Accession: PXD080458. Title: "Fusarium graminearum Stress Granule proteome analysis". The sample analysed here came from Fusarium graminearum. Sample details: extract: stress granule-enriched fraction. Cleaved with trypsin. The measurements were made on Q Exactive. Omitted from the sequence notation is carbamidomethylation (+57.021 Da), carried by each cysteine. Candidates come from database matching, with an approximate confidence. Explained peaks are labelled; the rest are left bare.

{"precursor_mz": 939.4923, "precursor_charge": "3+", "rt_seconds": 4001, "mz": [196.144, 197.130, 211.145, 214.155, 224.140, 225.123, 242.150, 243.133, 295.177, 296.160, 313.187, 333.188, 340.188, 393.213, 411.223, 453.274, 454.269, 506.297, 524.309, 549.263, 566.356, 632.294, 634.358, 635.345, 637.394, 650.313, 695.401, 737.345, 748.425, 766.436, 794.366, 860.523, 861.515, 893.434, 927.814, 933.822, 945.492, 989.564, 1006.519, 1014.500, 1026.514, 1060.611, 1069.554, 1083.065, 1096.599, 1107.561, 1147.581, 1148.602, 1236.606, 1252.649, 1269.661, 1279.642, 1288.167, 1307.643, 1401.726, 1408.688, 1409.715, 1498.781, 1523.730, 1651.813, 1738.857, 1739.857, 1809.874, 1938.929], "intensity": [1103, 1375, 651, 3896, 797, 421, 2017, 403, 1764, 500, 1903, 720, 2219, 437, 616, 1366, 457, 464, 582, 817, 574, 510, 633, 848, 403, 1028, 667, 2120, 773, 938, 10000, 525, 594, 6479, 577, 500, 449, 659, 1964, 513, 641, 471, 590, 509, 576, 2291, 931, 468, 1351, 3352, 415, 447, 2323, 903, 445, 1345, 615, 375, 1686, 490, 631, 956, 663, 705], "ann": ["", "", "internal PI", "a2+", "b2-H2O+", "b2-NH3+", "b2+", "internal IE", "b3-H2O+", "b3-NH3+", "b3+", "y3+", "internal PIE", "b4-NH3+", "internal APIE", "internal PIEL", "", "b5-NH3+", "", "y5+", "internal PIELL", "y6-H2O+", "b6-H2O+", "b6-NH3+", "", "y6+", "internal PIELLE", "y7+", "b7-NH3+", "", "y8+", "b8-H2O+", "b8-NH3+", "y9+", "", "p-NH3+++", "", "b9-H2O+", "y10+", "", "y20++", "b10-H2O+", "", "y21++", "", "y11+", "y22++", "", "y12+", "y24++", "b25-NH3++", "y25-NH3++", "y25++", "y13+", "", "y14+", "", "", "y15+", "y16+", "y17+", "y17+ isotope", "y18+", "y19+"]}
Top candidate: QIAPIELLEASKDTAETLVGSTSEASR
Conf.: firm
Mass error: +3.5 ppm; Bonds covered: 21 of 26; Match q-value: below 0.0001; From protein: Uncharacterized protein (FUG_LOCUS431686, A0A2H3FJ05); Protein's organism: Gibberella zeae; Order taken from the database: Q1-I2, P4-I5, S23-E24, A25-R27